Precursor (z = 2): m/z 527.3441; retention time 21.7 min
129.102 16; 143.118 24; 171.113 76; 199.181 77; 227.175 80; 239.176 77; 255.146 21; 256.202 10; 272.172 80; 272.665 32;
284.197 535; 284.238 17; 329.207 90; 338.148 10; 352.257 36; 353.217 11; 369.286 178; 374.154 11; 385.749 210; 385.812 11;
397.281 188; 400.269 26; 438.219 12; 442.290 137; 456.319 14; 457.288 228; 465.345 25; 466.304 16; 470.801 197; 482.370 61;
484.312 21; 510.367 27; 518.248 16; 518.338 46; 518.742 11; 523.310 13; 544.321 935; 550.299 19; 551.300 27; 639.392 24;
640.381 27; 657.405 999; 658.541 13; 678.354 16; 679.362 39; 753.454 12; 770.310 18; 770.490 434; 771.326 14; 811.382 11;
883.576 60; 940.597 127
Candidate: LGLLLSGKPR (99%)
PTMs: none | Elemental formula: C48H88N14O12 | Protein's organism: Methanococcus maripaludis | Neutral mass: 1052.674 Da | Residues whose order the peaks leave open: P9-R10
Ion assignments:
143.118,a2
171.113,b2
199.181,int(LL-CO)
227.175,int(LL)
255.146,y2-NH3
256.202,a3
272.172,y2
272.665,y5²⁺
284.197,b3
329.207,y6²⁺
369.286,a4
385.749,y7²⁺
397.281,b4
400.269,y3
442.290,y8²⁺
457.288,y4
470.801,y9²⁺
482.370,a5
510.367,b5
518.338,parent-H2O²⁺
544.321,y5
639.392,y6-H2O
640.381,y6-NH3
657.405,y6
770.490,y7
883.576,y8
940.597,y9

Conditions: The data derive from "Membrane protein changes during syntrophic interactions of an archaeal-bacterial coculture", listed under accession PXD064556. The study covers Nitratidesulfovibrio vulgaris str. Hildenborough and Methanococcus maripaludis S2. Experimental condition: treatment: monoculture; material: whole cells; medium: CCMA medium, anaerobic, 37 °C; time: stationary phase. Digestion was done with trypsin. MS/MS on Orbitrap Exploris 480, fragmentation by HCD.